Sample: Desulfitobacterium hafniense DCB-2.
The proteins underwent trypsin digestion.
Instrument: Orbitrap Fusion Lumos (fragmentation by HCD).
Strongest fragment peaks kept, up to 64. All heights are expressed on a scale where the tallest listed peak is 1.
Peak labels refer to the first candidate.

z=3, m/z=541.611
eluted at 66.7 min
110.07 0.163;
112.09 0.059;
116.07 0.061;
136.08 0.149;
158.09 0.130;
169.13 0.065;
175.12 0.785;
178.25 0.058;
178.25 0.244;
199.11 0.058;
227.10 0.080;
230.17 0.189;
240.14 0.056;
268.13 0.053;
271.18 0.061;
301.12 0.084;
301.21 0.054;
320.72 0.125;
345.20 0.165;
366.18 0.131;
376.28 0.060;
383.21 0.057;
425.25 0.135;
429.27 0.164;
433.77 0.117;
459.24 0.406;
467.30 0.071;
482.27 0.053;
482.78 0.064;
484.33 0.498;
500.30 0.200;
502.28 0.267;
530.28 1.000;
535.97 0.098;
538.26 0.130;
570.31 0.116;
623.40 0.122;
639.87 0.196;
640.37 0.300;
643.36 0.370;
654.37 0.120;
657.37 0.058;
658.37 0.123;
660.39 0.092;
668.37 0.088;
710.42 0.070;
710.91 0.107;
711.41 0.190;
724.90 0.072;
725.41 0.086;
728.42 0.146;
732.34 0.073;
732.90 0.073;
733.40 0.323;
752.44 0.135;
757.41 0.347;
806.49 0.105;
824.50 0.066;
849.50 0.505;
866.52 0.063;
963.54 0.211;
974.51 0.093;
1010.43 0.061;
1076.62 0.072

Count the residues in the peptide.
Residue count: 12.

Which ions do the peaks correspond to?
| m/z | ion |
|---|---|
| 175.12 | y1 +R |
| 538.26 | y4 +SFE |
| 732.34 | y6 +GH |
| 1010.43 | y8 +DY |
| 301.21 | b1 +[TMT6plex]-A |
| 429.27 | b2 +Q |
| 500.30 | b3 +A |
| 728.42 | b5 +ID |
| 158.09 | y1-NH3 |
| 110.07 | H immonium |
| 112.09 | R-NH3 immonium |
| 136.08 | Y immonium |
| 230.17 | whole tag |

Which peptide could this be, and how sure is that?
[TMT6plex]-AQAIDYGHSFER
Probability correct: 99%
Another precursor seems to contribute: [TMT6plex]-DNALNPERPVLR, charge 3, m/z 541.65; its peaks: b2 459.24, y4 484.33, b3 530.28, b4 643.36, b5 757.41, y7 866.52